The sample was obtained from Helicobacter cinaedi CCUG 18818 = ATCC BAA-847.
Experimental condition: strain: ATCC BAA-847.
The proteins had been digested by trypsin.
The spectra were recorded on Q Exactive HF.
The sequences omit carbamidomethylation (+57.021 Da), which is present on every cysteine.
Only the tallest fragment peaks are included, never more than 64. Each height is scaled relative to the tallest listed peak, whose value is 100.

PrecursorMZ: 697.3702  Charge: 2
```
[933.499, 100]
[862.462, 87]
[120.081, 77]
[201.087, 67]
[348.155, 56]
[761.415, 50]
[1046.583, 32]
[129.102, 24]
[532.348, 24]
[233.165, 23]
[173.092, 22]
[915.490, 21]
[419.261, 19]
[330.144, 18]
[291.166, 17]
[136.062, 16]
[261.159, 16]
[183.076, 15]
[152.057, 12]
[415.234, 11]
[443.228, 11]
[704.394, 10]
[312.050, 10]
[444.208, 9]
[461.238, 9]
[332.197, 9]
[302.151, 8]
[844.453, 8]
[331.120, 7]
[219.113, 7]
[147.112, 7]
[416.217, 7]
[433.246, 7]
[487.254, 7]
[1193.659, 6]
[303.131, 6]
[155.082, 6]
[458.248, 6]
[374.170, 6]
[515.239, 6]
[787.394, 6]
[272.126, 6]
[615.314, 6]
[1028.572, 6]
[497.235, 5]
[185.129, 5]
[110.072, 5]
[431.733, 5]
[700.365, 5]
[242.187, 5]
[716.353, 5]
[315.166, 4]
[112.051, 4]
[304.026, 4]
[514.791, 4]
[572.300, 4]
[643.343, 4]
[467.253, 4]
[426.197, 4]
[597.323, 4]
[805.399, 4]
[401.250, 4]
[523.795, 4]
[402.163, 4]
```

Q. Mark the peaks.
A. 147.11: y1, 291.17: y3, 419.26: y4, 532.35: y5, 704.39: y7, 761.42: y8, 862.46: y9, 431.73: y9++, 933.50: y10, 467.25: y10++, 1046.58: y11, 523.80: y11++, 1193.66: y12, 201.09: b2, 348.16: b3, 461.24: b4, 129.10: y1-H2O, 401.25: y4-H2O, 844.45: y9-H2O, 915.49: y10-H2O, 458.25: y10-H2O++, 1028.57: y11-H2O, 514.79: y11-H2O++, 183.08: b2-H2O, 330.14: b3-H2O, 443.23: b4-H2O, 615.31: b6-H2O, 173.09: a2, 433.25: a4, 185.13: internal LA, 219.11: internal AF, 233.17: internal FL-CO, 242.19: internal LK, 261.16: internal FL, 332.20: internal AFL, 120.08: immonium F

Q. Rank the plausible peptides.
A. EAFLATGGDLKGSK (confidence 0.99)

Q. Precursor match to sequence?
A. We calculate m/z 697.3697, so the error is +0.7 ppm.

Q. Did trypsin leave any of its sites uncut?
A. 1 missed: after K11.

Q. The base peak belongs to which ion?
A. m/z 933.499 corresponds to y10, i.e. the last 10 residues (ATGGDLKGSK), charge 1+.